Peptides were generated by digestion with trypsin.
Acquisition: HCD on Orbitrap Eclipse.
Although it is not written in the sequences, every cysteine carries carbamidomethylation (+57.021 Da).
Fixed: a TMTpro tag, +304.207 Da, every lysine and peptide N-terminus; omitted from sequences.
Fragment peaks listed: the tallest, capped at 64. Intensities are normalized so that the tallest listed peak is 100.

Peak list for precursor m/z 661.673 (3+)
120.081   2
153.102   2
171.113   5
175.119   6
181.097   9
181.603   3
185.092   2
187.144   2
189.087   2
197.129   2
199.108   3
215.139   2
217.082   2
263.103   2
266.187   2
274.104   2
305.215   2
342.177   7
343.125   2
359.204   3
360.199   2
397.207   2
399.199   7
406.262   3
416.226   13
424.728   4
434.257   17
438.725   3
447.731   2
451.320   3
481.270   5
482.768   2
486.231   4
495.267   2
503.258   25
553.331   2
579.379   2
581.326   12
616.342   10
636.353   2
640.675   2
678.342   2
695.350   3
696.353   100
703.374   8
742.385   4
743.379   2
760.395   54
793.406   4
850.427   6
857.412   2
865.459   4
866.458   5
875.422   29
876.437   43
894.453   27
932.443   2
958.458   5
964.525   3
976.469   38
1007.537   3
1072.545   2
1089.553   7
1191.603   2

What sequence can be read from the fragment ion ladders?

The neutral mass of the precursor (m/z 661.673, 3+) is 1981.997 Da.

Series: y; read from: C-terminus; start: water plus a proton (19.018):
y1 175.119: +156.101 = R
y3 359.204: +184.085 = tentatively P + S, order unknown
y4 416.226: +57.022 = G
y5 503.258: +87.032 = S
y6 616.342: +113.084 = L/I
y7 703.374: +87.032 = S
y8 760.395: +57.021 = G
y9 875.422: +115.027 = D
y10 976.469: +101.047 = T
y11 1089.553: +113.084 = L/I
From the last y ion to the intact peptide (MH+): 893.45 = an unread stretch

For the b series, read from the N-terminus and start from a proton (1.007):
b1 434.257: +433.250 = E with the terminal +304.21
b2 581.326: +147.069 = F
b3 696.353: +115.027 = D
b4 793.406: +97.053 = P
b5 894.453: +101.047 = T
b6 1007.537: +113.084 = L/I

These steps get as far as EFDPTLTDGSLSG[184.085]R, leaving the gaps open. L is written for L/I.

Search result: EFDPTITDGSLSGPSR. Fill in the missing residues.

PS accounts for the 184.085 gap (calc. 184.085).
Total: 1981.992 Da calculated, 1981.997 Da from the precursor.

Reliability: 99%
Peak labels:
120.081 → Imm-F
171.113 → internal PT-CO
175.119 → y1
181.097 → internal PT-H2O
185.092 → internal PS
187.144 → internal TI-CO
189.087 → internal TD-CO
197.129 → internal TI-H2O
199.108 → internal PT
215.139 → internal TI
217.082 → internal TD
263.103 → internal FD
274.104 → internal TDG
305.215 → intact tag
342.177 → y3-NH3
359.204 → y3
399.199 → y4-NH3
406.262 → a1
416.226 → y4
434.257 → b1
486.231 → y5-NH3
503.258 → y5
553.331 → a2
581.326 → b2
616.342 → y6
678.342 → b3-H2O
696.353 → b3
703.374 → y7
742.385 → y8-H2O
760.395 → y8
793.406 → b4
857.412 → y9-H2O
866.458 → a5
875.422 → y9
876.437 → b5-H2O
894.453 → b5
958.458 → y10-H2O
976.469 → y10
1007.537 → b6
1089.553 → y11